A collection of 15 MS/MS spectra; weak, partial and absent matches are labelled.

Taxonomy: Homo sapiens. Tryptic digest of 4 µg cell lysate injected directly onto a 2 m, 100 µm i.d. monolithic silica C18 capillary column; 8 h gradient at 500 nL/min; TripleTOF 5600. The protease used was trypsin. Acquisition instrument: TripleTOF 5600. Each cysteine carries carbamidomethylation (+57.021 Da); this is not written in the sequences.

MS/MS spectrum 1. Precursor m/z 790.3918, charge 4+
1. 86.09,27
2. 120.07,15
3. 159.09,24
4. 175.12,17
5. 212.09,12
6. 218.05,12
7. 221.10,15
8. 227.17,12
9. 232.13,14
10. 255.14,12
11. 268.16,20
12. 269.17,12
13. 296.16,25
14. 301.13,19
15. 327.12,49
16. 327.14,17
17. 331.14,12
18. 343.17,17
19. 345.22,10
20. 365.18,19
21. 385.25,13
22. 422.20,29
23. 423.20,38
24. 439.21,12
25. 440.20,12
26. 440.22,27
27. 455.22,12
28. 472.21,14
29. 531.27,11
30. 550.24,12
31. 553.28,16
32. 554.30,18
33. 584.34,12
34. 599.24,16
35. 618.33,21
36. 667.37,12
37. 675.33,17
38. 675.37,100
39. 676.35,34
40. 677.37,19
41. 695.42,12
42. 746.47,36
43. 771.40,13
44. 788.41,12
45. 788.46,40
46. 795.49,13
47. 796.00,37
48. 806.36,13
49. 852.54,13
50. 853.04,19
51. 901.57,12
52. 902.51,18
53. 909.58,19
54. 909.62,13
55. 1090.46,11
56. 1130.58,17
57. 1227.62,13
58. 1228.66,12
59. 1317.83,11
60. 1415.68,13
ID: GYWGLDASAQTTSHELTIPNDLIGCIIGR [0.60]
Fragment assignments:
* 345.22 = y3
* 618.33 = y5
* 675.37 = y6
* 788.46 = y7
* 1130.58 = y10
* 221.10 = b2
* 771.40 = y7-NH3

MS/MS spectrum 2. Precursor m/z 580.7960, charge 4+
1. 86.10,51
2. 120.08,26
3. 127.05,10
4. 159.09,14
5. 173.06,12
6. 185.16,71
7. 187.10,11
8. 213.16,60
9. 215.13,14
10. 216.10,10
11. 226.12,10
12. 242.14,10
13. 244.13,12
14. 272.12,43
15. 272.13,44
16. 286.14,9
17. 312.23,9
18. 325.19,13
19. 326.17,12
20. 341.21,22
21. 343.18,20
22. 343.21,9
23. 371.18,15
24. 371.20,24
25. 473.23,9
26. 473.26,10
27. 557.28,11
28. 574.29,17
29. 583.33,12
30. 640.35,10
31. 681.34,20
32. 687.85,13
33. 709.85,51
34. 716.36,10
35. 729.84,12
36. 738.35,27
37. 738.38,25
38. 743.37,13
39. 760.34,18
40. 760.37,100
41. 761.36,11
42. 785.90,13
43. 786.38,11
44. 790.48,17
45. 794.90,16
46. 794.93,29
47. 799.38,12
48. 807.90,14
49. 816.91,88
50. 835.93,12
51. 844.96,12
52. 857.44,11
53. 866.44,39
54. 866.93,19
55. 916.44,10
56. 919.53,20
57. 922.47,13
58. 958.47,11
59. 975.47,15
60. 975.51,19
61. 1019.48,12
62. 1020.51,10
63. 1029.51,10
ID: DGIKVHGQKAAWEDPVEWVR [0.90]
Fragment assignments:
* 1029.51 = y8
* 743.37 = y12(2+)
* 835.93 = y14(2+)
* 173.06 = b2
* 286.14 = b3
* 816.91 = b15(2+)
* 866.44 = b16(2+)
* 807.90 = b15-H2O(2+)
* 857.44 = b16-H2O(2+)
* 922.47 = b17-NH3(2+)
* 326.17 = int(PVE)
* 86.10 = L/I immonium
* 159.09 = W immonium

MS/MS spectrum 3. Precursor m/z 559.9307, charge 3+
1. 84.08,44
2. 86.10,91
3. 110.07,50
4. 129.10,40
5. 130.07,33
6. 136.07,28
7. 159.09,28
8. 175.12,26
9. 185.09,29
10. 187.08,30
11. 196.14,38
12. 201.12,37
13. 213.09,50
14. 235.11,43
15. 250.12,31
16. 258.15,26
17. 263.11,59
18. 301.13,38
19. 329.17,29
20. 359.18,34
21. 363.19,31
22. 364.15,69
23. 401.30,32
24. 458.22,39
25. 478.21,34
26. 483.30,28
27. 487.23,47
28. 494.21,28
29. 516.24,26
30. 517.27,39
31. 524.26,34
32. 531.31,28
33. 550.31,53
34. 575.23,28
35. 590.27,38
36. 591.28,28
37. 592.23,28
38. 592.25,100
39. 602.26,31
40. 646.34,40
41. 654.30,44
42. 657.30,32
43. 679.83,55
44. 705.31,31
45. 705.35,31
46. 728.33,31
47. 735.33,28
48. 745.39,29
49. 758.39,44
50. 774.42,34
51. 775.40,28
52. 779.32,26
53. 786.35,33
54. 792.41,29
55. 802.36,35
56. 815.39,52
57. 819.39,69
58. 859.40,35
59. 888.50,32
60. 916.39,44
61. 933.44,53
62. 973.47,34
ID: KLGEMWNNLNDSEK [0.90]
Fragment assignments:
* 363.19 = y3
* 478.21 = y4
* 592.25 = y5
* 705.35 = y6
* 819.39 = y7
* 933.44 = y8
* 859.40 = b7
* 973.47 = b8
* 487.23 = b8(2+)
* 129.10 = y1-H2O
* 130.07 = y2-NH3(2+)
* 575.23 = y5-NH3
* 802.36 = y7-NH3
* 916.39 = y8-NH3
* 458.22 = y8-H2O(2+)
* 84.08 = K-NH3 immonium
* 86.10 = L/I immonium
* 159.09 = W immonium

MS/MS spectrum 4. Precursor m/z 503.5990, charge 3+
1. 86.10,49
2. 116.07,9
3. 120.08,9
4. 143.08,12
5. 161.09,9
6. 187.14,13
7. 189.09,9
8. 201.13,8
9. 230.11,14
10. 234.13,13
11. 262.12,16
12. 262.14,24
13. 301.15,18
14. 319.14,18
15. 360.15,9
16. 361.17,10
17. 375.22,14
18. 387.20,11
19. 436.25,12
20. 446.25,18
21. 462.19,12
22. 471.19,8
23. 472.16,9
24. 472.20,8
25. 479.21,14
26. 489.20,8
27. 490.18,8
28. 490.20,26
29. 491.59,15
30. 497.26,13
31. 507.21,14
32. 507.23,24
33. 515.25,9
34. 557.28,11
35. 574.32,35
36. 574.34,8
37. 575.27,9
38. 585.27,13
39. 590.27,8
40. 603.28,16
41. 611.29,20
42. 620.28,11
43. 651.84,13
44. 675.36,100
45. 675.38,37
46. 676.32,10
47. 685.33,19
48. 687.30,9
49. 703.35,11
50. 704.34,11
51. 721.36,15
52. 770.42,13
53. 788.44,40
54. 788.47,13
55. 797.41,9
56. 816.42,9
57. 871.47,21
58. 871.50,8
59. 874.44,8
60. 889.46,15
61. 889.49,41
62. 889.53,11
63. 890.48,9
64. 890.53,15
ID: STGNFLTLTQAIDK [0.99]
Fragment assignments:
* 262.14 = y2
* 375.22 = y3
* 446.25 = y4
* 574.32 = y5
* 675.36 = y6
* 788.44 = y7
* 889.49 = y8
* 189.09 = b2
* 360.15 = b4
* 507.21 = b5
* 721.36 = b7
* 557.28 = y5-NH3
* 871.50 = y8-H2O
* 436.25 = y8-H2O(2+)
* 651.84 = y12-H2O(2+)
* 489.20 = b5-H2O
* 490.20 = b5-NH3
* 603.28 = b6-NH3
* 703.35 = b7-H2O
* 704.34 = b7-NH3
* 816.42 = b8-H2O
* 161.09 = a2
* 319.14 = int(GNF)
* 86.10 = L/I immonium
* 120.08 = F immonium

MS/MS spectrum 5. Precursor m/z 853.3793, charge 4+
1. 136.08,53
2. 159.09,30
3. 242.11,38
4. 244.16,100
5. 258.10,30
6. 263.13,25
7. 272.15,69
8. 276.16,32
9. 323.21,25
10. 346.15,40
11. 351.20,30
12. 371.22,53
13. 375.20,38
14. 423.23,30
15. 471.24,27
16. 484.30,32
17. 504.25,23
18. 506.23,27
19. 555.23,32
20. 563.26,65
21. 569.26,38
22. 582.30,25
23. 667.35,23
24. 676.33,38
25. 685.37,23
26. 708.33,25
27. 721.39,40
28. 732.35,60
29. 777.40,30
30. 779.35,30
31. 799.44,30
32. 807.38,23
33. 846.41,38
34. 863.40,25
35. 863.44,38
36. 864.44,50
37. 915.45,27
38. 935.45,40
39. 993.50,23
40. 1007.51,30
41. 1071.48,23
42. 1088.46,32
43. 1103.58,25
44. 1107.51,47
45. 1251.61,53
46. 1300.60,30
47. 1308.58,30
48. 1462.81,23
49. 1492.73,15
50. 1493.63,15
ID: FNLEEVLQEWEAEQGTQASNGDASTLGEETK [0.90]
Fragment assignments:
* 506.23 = y4
* 563.26 = y5
* 777.40 = y7
* 864.44 = y8
* 935.45 = y9
* 1107.51 = y11
* 1308.58 = y13
* 375.20 = b3
* 504.25 = b4
* 732.35 = b6
* 846.41 = y8-H2O
* 159.09 = W immonium

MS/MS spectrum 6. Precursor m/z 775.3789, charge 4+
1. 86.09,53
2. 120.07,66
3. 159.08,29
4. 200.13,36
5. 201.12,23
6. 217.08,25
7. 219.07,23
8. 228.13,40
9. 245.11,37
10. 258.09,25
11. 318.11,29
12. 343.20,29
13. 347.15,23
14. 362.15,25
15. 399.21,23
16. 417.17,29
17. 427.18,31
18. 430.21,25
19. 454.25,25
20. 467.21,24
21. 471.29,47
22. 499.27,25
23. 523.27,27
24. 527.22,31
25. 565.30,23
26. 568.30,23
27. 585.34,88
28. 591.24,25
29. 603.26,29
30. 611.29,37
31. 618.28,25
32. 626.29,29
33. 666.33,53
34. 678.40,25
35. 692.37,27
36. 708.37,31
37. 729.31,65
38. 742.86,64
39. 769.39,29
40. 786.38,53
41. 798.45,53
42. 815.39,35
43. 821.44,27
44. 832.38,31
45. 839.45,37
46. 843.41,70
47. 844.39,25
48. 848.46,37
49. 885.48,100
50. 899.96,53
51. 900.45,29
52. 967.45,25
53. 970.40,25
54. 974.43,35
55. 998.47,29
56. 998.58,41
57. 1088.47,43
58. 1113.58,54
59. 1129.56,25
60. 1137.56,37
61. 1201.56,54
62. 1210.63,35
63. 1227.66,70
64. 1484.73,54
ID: NIEEWGPFDLVIGGSPCNDLSNVNPARK [0.90]
Fragment assignments:
* 585.34 = y5
* 798.45 = y7
* 885.48 = y8
* 998.58 = y9
* 1113.58 = y10
* 1227.66 = y11
* 1484.73 = y13
* 742.86 = y13(2+)
* 786.38 = y14(2+)
* 843.41 = y16(2+)
* 899.96 = y17(2+)
* 729.31 = b6
* 1088.47 = b9
* 1201.56 = b10
* 1210.63 = y11-NH3
* 417.17 = int(GPFD)
* 86.09 = L/I immonium

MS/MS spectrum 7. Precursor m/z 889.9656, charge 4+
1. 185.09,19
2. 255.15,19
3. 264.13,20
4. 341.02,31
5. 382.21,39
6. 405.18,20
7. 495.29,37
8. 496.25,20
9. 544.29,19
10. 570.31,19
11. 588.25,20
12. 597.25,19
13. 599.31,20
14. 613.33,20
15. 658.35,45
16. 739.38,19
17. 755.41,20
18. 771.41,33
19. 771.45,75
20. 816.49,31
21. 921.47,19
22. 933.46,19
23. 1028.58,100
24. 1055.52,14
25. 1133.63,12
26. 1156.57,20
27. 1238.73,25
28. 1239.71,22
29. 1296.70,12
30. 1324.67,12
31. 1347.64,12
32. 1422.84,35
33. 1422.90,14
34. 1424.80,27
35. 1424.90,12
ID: LPAGGVLYPPPSFLYSPAFCPSPLPDTSLLQVR [0.60]
Fragment assignments:
* 816.49 = y7
* 1028.58 = y9
* 1238.73 = y11
* 495.29 = b6
* 771.45 = b8
* 1296.70 = b13
* 382.21 = int(PAGGV)

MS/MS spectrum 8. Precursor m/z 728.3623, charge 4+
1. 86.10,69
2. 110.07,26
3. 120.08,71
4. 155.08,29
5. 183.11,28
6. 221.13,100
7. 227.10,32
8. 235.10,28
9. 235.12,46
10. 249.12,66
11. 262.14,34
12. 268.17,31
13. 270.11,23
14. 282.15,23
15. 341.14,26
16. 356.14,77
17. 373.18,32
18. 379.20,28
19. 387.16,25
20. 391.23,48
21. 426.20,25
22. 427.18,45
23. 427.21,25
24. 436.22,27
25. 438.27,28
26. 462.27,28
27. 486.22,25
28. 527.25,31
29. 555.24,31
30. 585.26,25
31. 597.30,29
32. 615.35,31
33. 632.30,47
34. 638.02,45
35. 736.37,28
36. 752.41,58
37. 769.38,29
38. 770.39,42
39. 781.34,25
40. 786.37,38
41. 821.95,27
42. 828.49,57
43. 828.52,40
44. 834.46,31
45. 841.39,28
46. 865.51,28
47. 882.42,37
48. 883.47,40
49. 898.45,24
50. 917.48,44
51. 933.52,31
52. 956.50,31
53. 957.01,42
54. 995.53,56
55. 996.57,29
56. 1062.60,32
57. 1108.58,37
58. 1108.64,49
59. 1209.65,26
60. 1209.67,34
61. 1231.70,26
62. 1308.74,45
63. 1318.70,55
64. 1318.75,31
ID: WAESVPEEAPGFSNTSLIILHQLEDK [0.90]
Fragment assignments:
* 262.14 = y2
* 769.38 = y6
* 995.53 = y8
* 1108.64 = y9
* 1308.74 = y11
* 956.50 = y17(2+)
* 638.02 = y17(3+)
* 387.16 = b3
* 555.24 = b5-H2O
* 781.34 = b7-H2O
* 110.07 = H immonium
* 120.08 = F immonium
* 957.01 = y17(2+) 13C

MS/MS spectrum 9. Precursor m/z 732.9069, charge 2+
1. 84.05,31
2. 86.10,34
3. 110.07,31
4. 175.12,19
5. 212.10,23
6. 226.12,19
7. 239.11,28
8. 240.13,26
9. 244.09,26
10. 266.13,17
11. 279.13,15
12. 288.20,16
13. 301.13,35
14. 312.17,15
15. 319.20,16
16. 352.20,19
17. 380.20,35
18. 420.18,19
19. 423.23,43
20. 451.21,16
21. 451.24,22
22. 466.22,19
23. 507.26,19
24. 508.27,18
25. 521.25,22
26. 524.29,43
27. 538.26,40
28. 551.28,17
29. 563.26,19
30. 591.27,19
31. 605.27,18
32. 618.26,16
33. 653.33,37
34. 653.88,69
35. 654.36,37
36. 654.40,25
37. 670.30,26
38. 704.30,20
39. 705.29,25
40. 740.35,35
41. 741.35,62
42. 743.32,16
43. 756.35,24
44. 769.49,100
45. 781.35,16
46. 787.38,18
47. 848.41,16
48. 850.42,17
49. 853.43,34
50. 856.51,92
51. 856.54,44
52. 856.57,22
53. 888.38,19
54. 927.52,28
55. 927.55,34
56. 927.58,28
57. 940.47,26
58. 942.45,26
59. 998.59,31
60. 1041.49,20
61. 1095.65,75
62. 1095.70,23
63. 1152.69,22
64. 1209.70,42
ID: SAPGGPAASPSALLLR [0.99]
Fragment assignments:
* 175.12 = y1
* 288.20 = y2
* 769.49 = y7
* 856.54 = y8
* 927.55 = y9
* 998.59 = y10
* 1095.65 = y11
* 1152.69 = y12
* 1209.70 = y13
* 653.88 = y14(2+)
* 538.26 = b7
* 212.10 = int(PGG)
* 226.12 = int(APG)
* 380.20 = int(PGGPA)
* 86.10 = L/I immonium

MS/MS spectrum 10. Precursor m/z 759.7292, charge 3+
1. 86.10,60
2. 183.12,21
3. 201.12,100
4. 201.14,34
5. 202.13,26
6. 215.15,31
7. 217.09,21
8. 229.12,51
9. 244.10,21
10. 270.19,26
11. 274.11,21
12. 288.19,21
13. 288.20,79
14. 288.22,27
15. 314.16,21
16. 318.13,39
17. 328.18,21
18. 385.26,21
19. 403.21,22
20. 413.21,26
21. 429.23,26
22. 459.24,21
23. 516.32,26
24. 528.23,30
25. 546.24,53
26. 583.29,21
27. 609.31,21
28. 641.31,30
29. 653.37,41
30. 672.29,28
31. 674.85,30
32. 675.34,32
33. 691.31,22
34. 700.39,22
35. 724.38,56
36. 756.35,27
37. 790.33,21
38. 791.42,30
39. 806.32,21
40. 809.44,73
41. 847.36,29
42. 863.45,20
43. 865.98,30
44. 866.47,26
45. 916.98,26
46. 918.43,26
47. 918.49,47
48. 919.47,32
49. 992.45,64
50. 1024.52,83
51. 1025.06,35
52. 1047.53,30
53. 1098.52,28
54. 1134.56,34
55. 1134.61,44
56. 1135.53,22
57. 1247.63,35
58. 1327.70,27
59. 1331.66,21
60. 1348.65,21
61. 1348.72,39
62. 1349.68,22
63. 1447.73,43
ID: DITDTLVAVTISEGAHHLDLR selected as M+1 [0.90]
Fragment assignments:
* 288.20 = y2
* 516.32 = y4
* 653.37 = y5
* 918.49 = y8
* 1047.53 = y9
* 1134.56 = y10
* 1247.63 = y11
* 1348.72 = y12
* 674.85 = y12(2+)
* 724.38 = y13(2+)
* 809.44 = y15(2+)
* 865.98 = y16(2+)
* 1024.52 = y19(2+)
* 546.24 = b5
* 270.19 = y2-H2O
* 1331.66 = y12-NH3
* 528.23 = b5-H2O
* 641.31 = b6-H2O
* 201.12 = a2
* 318.13 = int(TDT)

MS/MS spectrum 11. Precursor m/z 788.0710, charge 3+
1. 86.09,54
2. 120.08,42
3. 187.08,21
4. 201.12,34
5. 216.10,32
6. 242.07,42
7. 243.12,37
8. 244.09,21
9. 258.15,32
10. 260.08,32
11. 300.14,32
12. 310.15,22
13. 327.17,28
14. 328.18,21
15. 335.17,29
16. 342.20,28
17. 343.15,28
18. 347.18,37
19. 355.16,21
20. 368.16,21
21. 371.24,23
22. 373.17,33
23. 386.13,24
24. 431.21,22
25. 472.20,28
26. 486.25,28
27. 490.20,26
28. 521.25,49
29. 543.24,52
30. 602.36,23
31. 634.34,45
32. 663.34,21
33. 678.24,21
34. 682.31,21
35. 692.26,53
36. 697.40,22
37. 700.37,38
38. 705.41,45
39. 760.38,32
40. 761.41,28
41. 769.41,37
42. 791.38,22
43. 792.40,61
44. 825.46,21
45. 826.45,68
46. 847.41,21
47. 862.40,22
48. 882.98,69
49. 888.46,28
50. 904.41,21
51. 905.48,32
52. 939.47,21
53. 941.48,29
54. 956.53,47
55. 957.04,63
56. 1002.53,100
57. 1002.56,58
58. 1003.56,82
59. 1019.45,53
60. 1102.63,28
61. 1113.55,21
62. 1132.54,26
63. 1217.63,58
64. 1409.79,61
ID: DGSLLLTSATWSQPLSALWGMK [0.90]
Fragment assignments:
* 335.17 = y3
* 521.25 = y4
* 634.34 = y5
* 792.40 = y7
* 905.48 = y8
* 1002.53 = y9
* 1217.63 = y11
* 260.08 = b3
* 373.17 = b4
* 486.25 = b5
* 888.46 = y8-NH3
* 1113.55 = y10-NH3
* 242.07 = b3-H2O
* 355.16 = b4-H2O
* 941.48 = b10-H2O

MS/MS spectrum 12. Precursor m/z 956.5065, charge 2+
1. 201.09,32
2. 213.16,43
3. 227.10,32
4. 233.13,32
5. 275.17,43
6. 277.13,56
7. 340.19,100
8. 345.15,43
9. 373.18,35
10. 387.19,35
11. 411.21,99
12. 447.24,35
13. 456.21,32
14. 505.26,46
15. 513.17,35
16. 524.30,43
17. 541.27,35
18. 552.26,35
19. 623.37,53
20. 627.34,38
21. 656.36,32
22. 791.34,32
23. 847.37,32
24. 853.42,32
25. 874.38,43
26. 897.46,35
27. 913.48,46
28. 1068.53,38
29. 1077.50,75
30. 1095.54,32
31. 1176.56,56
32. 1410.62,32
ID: VLPLEALVTDAGEVTEAGK [0.90]
Fragment assignments:
* 275.17 = y3
* 505.26 = y5
* 1077.50 = y11
* 1176.56 = y12
* 213.16 = b2
* 623.37 = b6
* 387.19 = y4-NH3
* 340.19 = int(PLE)

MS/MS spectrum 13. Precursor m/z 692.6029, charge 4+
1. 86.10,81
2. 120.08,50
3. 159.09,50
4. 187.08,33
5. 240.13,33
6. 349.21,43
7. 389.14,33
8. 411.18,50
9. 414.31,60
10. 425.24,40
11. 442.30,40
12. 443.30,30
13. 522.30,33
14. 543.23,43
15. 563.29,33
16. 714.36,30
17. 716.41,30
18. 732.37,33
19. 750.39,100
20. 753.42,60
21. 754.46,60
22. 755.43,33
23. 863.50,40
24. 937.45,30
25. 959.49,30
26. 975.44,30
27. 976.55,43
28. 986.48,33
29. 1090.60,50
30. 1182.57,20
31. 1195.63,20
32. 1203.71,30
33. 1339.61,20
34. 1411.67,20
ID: KISIPVDISDSDM(+15.99)M(+15.99)LNIINSSITTK [0.90]
Fragment assignments:
* 349.21 = y3
* 750.39 = y7
* 863.50 = y8
* 1090.60 = y10
* 1203.71 = y11
* 442.30 = b4
* 414.31 = a4

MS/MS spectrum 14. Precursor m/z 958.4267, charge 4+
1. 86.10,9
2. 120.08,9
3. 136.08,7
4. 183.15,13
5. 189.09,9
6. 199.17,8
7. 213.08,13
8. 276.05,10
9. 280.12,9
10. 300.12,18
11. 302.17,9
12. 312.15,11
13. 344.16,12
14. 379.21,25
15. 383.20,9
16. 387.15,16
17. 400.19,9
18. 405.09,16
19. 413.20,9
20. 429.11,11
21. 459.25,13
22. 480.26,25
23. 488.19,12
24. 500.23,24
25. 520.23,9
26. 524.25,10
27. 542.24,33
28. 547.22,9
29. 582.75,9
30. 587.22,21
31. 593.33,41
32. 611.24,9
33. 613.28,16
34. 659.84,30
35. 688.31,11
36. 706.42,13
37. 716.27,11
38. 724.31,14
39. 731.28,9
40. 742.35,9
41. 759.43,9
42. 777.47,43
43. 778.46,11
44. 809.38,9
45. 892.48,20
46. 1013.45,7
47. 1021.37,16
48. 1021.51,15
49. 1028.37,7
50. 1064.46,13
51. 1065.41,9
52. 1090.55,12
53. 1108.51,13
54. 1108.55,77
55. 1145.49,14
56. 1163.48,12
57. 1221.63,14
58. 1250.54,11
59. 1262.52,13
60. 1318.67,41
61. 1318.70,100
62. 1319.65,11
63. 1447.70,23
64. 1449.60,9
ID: TSESITSNEDVSPDVCDEFTGIEPLSEDAIITGFR [0.90]
Fragment assignments:
* 379.21 = y3
* 480.26 = y4
* 593.33 = y5
* 706.42 = y6
* 777.47 = y7
* 892.48 = y8
* 1108.55 = y10
* 1221.63 = y11
* 1318.70 = y12
* 189.09 = b2
* 1064.46 = b10
* 1250.54 = b12
* 1090.55 = y10-H2O
* 300.12 = b3-H2O
* 387.15 = b4-H2O
* 500.23 = b5-H2O
* 688.31 = b7-H2O
* 1145.49 = b11-H2O
* 213.08 = int(PD)
* 302.17 = int(SIT)
* 312.15 = int(PDV)
* 542.24 = int(PLSED)
* 613.28 = int(PLSEDA)
* 86.10 = L/I immonium
* 120.08 = F immonium

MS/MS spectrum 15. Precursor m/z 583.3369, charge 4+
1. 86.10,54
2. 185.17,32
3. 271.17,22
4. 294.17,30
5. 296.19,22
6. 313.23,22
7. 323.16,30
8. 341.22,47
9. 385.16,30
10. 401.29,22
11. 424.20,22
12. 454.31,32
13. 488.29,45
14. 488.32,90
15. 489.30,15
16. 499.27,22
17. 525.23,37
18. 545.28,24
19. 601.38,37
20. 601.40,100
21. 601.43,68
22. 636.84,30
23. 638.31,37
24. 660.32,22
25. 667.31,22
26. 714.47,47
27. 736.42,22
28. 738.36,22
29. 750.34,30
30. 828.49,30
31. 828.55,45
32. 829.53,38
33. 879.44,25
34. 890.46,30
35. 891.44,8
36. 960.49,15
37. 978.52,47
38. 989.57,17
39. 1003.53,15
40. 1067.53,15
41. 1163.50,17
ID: VLQICAGHVPGVSALNLLSLLR [0.90]
Fragment assignments:
* 401.29 = y3
* 488.32 = y4
* 601.40 = y5
* 341.22 = b3
* 454.31 = b4
* 879.44 = b8
* 978.52 = b9
* 271.17 = y2-NH3
* 960.49 = b9-H2O
* 313.23 = a3